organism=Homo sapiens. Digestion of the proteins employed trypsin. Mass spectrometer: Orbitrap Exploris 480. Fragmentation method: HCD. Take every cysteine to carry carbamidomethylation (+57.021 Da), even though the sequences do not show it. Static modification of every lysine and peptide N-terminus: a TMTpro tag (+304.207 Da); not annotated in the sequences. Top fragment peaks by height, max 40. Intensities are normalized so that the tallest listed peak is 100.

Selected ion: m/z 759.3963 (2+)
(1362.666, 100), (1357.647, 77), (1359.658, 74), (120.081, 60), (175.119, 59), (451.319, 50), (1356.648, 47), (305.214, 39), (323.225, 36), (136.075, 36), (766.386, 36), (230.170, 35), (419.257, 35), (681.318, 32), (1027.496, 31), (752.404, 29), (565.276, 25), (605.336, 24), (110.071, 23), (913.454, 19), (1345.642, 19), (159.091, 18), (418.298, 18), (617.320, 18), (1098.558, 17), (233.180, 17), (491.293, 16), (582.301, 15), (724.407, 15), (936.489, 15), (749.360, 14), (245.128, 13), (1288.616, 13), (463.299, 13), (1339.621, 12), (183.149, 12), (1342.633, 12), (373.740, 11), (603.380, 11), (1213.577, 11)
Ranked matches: {"WNFPSPFYR": "99%"}
Theoretical neutral mass: 1516.7788 Da
Precursor mass error: -0.5 ppm
Explained intensity: 40%
Bonds covered: 5 of 8
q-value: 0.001
Protein: Tartrate-resistant acid phosphatase type 5 (ACP5, P13686)
Fragment assignments:
(1362.666, 100) "unknown", (1357.647, 77) "unknown", (1359.658, 74) "unknown", (120.081, 60) "imm. F", (175.119, 59) "y1", (451.319, 50) "unknown", (1356.648, 47) "unknown", (305.214, 39) "tag ion", (323.225, 36) "unknown", (136.075, 36) "imm. Y", (766.386, 36) "y6", (230.170, 35) "unknown", (419.257, 35) "unknown", (681.318, 32) "unknown", (1027.496, 31) "y8", (752.404, 29) "b3", (565.276, 25) "y4-NH3", (605.336, 24) "b2", (110.071, 23) "unknown", (913.454, 19) "y7", (1345.642, 19) "unknown", (159.091, 18) "imm. W", (418.298, 18) "unknown", (617.320, 18) "unknown", (1098.558, 17) "unknown", (233.180, 17) "unknown", (491.293, 16) "b1", (582.301, 15) "y4", (724.407, 15) "a3", (936.489, 15) "b5", (749.360, 14) "y6-NH3", (245.128, 13) "unknown", (1288.616, 13) "unknown", (463.299, 13) "a1", (1339.621, 12) "unknown", (183.149, 12) "unknown", (1342.633, 12) "unknown", (373.740, 11) "unknown", (603.380, 11) "unknown", (1213.577, 11) "unknown"